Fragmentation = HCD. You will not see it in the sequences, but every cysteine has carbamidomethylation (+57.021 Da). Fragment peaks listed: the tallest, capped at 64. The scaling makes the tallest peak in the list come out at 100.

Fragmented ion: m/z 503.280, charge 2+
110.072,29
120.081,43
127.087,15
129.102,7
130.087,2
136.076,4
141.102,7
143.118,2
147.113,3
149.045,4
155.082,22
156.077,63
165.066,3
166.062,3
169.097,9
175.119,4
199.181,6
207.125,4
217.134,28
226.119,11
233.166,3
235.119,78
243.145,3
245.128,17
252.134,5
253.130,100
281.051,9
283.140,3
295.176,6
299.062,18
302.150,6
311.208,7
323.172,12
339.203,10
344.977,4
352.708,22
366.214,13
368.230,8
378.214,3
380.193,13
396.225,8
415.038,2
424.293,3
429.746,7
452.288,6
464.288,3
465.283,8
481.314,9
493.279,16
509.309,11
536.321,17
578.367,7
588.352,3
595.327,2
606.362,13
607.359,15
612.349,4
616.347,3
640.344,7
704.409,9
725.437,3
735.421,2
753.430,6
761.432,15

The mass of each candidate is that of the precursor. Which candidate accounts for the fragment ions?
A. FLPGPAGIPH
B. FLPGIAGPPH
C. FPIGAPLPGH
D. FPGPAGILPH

D fits best.

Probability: 99%
Peaks accounted for:
  156.077 y1
  253.130 y2
  366.214 y3
  536.321 y5
  607.359 y6
  704.409 y7
  352.708 y7 2+
  761.432 y8
  429.746 y9 2+
  245.128 b2
  302.150 b3
  640.344 b7
  753.430 b8
  235.119 y2-H2O
  735.421 b8-H2O
  217.134 a2
  612.349 a7
  725.437 a8
  127.087 int. PG-CO
  141.102 int. PA-CO
  155.082 int. PG
  169.097 int. PA
  226.119 int. GPA
  252.134 int. PGP
  283.140 int. GPAG
  323.172 int. PGPA
  339.203 int. PAGI
  380.193 int. PGPAG
  452.288 int. PAGIL
  493.279 int. PGPAGI
  110.072 imm H
  120.081 imm F